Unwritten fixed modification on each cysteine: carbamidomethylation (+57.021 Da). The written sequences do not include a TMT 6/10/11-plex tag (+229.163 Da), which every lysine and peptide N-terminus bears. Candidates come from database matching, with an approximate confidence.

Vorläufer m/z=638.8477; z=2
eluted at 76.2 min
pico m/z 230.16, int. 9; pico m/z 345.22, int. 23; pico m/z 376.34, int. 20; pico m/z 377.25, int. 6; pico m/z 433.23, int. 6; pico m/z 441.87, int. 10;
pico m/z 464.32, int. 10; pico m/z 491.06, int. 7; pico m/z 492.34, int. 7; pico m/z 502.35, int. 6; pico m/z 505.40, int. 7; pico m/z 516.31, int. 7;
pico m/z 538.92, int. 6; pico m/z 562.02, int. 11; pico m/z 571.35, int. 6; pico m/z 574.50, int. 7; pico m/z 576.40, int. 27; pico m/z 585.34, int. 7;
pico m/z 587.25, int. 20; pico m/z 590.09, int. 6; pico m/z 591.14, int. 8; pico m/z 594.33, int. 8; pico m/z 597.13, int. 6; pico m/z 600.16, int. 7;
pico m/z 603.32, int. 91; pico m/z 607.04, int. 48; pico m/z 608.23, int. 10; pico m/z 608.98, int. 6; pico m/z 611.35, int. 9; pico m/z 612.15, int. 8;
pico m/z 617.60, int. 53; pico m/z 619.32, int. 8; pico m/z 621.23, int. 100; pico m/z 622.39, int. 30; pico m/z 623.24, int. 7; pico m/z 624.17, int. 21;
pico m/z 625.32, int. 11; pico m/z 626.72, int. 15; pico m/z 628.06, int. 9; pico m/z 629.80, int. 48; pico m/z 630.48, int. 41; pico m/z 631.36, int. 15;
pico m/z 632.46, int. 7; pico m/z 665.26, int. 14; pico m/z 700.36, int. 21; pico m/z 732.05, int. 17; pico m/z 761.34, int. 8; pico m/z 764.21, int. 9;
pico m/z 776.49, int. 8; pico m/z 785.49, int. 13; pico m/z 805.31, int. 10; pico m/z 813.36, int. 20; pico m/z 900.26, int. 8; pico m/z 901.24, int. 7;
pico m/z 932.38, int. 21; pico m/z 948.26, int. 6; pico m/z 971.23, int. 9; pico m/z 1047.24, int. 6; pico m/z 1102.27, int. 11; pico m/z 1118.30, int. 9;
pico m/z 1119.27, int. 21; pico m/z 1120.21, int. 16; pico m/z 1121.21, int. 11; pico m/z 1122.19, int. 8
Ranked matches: {"DGNALISAMR": "very high"}
Chemical formula: C50[13C]4H94N15[15N]O17S; Mass error: +0.0 ppm; Explained intensity: 18%; Cleavages seen: 6 of 9; Order not shown by the fragments: G2-N3, A8-R10
Labelled peaks: 345.22: b_1+, 464.32: y_4+, 516.31: b_3+, 587.25: b_4+, 629.80: precursor-H2O++, 700.36: b_5+, 761.34: y_7+, 813.36: b_6+, 900.26: b_7+, 932.38: y_9+

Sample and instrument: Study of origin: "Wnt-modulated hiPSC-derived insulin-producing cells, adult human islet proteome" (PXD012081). Organism: Homo sapiens. Recorded for this sample: run type: fraction series; material: hiPSC-derived pancreatic endocrine cells and adult pancreatic islets (mixed in TMT pool); extract: basic pH reversed-phase peptide fraction. The digestion used trypsin. Recorded with CID fragmentation (instrument: Orbitrap Fusion). Expect fragment mass errors of up to 0.5 m/z.